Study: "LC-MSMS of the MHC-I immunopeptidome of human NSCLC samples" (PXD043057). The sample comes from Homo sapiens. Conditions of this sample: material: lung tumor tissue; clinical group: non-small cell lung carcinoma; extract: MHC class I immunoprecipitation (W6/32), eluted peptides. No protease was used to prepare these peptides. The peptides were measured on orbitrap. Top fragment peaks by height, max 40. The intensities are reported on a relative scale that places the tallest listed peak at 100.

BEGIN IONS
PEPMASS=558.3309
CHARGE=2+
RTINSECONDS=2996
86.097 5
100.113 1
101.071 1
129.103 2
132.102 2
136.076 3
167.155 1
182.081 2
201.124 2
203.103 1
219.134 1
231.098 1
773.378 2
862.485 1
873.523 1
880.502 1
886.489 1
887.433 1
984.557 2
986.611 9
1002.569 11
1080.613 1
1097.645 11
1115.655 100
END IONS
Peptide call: ELRRTLQSL (90%)
PTMs: none
Monoisotopic mass: 1114.6459 Da
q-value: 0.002
Order not shown by the fragments: R3-Q7
Peak annotations: imm L/I at 86.097, imm Q at 101.071, y1 at 132.102, y2-H2O at 201.124, y2 at 219.134, y7 at 873.523, b7-NH3 at 880.502, b8 at 984.557, y8 at 986.611, prec at 1115.655